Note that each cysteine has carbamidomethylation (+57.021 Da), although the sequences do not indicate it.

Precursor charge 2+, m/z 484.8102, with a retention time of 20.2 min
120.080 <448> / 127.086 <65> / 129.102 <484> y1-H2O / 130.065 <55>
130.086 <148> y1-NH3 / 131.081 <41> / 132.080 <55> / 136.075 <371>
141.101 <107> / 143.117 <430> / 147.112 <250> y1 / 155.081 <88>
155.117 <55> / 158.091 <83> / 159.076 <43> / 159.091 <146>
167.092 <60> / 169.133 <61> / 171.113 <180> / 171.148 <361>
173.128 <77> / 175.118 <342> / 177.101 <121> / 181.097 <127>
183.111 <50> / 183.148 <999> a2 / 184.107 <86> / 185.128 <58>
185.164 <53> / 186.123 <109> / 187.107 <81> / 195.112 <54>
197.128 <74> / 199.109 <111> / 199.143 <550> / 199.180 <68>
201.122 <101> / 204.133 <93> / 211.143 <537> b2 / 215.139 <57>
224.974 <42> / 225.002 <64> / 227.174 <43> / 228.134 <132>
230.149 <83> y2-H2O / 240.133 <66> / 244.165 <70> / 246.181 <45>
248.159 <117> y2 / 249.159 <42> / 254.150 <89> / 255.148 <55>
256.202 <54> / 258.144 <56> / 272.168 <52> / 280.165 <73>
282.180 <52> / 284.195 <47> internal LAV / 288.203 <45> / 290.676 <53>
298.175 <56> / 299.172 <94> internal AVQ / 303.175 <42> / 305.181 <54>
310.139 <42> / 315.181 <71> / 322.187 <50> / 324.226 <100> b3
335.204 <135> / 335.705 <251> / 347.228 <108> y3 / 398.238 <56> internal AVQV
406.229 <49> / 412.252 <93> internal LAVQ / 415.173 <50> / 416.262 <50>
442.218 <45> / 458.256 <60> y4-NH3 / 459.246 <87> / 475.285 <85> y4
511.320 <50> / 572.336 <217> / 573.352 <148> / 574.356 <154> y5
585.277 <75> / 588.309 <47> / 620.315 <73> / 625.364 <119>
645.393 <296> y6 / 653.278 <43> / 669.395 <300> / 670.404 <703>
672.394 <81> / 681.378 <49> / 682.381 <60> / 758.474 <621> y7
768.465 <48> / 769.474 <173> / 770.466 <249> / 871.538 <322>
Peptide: PLLAVQVTK, probability 0.99
Modifications: none; Calculated mass: 967.6066 Da; Mass error: -0.8 ppm; Intensity explained: 31%; Observed mass: 967.606 Da; Order not fixed by the main ion series: P1-L2

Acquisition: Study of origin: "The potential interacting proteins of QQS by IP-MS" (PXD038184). Sample origin: Arabidopsis thaliana. Proteolysis: trypsin. The measurements used LTQ as the mass spectrometer and HCD for fragmentation.